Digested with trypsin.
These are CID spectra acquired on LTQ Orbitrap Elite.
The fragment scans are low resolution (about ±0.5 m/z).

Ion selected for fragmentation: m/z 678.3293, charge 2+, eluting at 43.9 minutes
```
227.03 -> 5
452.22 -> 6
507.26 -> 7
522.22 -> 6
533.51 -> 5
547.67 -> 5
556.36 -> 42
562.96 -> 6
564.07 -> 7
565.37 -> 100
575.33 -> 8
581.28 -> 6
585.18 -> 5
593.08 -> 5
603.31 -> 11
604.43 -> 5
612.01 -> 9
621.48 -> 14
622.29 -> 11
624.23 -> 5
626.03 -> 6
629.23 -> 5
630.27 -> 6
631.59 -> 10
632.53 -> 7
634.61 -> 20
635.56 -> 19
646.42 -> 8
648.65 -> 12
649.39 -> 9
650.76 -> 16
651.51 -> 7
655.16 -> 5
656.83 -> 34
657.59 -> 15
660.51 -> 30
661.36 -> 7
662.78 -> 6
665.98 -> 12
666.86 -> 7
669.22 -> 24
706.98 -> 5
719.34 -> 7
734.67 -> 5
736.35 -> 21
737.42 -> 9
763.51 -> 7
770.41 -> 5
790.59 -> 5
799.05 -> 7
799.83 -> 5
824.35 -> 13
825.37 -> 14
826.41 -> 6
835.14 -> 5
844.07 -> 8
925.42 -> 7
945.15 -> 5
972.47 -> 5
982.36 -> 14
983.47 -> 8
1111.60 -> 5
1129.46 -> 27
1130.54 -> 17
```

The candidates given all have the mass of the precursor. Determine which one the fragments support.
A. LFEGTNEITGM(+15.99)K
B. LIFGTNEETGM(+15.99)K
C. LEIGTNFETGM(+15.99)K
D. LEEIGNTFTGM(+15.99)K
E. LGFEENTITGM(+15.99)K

Choice B, LIFGTNEETGM(+15.99)K.

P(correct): 99%
Fragment ions: [(227.03, "b2"), (452.22, "y4"), (556.36, "y10-H2O^2"), (565.37, "y10^2"), (581.28, "y5"), (629.23, "b6-NH3"), (646.42, "b6"), (669.22, "prec-H2O^2"), (824.35, "y7"), (925.42, "y8"), (982.36, "y9"), (983.47, "y9 isotope"), (1111.60, "y10-H2O"), (1129.46, "y10"), (1130.54, "y10 isotope")]